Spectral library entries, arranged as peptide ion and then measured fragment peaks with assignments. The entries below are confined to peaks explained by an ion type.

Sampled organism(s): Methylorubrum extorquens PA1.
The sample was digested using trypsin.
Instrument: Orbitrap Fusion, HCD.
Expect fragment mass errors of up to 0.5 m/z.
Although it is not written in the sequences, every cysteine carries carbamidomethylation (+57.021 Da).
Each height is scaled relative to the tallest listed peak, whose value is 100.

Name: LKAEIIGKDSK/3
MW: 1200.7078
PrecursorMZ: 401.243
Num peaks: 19
129.13 100 y1-H2O
147.17 7 y1
214.11 5 a2
216.19 6 y2-H2O
234.10 31 y2
242.17 8 b2
349.15 7 y3
380.80 4 y7++
414.24 6 a4
442.19 10 b4
480.73 15 y9++
534.28 29 y5
535.23 9 y5 M+1
545.05 14 y10++
555.39 6 b5
647.44 20 y6
648.51 6 y6 M+1
760.57 9 y7
960.65 6 y9
Certainty: 99%